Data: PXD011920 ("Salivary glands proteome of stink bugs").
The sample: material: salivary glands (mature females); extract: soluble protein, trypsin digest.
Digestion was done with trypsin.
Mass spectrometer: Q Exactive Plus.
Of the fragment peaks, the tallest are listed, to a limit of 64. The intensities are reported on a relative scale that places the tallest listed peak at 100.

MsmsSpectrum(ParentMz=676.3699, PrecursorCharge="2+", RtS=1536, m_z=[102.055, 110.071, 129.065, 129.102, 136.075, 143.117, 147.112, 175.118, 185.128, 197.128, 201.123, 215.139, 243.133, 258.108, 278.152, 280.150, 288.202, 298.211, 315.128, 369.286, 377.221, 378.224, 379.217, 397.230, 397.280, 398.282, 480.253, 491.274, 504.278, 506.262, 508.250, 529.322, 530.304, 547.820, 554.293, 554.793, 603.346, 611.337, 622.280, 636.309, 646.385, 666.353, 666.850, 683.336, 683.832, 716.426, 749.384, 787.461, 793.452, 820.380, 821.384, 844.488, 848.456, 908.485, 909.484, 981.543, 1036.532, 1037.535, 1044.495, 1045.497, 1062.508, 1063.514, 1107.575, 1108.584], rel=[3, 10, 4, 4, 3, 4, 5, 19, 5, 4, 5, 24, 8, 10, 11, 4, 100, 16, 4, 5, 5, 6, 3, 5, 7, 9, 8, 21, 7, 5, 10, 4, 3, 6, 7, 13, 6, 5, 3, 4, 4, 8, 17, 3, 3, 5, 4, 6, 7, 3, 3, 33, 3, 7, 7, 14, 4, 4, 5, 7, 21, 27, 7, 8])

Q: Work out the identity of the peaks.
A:
ion	m/z
y1 +R	175.118
y4 +ITD	504.278
y5 +V	603.346
y6 +L	716.426
y7 +A	787.461
y8 +G	844.488
y9 +H	981.543
y9^2	491.274
y10^2 +L	547.820
b2 +AG	129.065
b3 +E	258.108
b5 +LH	508.250
b7 +GA	636.309
b8 +L	749.384
b9 +V	848.456
a5	480.253
internal ALVI	397.280
E immonium	102.055
H immonium	110.071

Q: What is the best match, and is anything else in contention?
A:
1) AGELHGALVITDR | 99%

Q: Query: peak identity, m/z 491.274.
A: m/z 491.274, ion y9^2, the last 9 residues (HGALVITDR), charge 2+.

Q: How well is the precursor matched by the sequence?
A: Since the calculated m/z is 676.3701, the error works out to -0.2 ppm.

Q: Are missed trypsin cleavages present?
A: No missed sites.

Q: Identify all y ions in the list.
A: y1, y4, y5, y6, y7, y8, y9 and y10.